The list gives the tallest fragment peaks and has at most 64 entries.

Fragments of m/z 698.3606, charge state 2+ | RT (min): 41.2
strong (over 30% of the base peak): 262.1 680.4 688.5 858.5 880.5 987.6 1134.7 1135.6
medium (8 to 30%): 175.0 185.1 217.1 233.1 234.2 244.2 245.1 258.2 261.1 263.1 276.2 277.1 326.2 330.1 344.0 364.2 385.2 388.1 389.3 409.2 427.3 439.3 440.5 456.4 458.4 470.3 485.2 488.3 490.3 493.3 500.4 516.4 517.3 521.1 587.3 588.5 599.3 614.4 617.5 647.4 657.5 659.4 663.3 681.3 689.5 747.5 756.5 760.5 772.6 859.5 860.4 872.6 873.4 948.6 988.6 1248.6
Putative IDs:
* FNFEGLAEVIEK	very strong, 99%
PTMs: none; Intensity explained: 51%; Backbone bonds with an ion: 9 of 11; Order not fixed by the main ion series: G5-L6, E11-K12
Fragment annotation: 234.2: a2; 244.2: b2-H2O; 245.1: b2-NH3; 258.2: y2-H2O; 262.1: b2; 276.2: y2; 389.3: y3; 409.2: b3; 470.3: y4-H2O; 488.3: y4; 617.5: y5; 680.4: a6; 688.5: y6; 858.5: y8; 859.5: y8 isotope; 987.6: y9; 988.6: y9 isotope; 1134.7: y10; 1135.6: y10 isotope; 1248.6: y11

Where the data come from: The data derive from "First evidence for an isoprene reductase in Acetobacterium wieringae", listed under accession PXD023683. The sample: organism: enrichment culture (Acetobacterium wieringae and Comamonas sp.); material: cells; medium: H2/bicarbonate minimal medium; treatment: no isoprene; time: 10 days. Digestion was done with trypsin. Mass spectrometer Orbitrap Fusion Lumos, fragmentation HCD. Fragment m/z values are accurate only to about 0.5.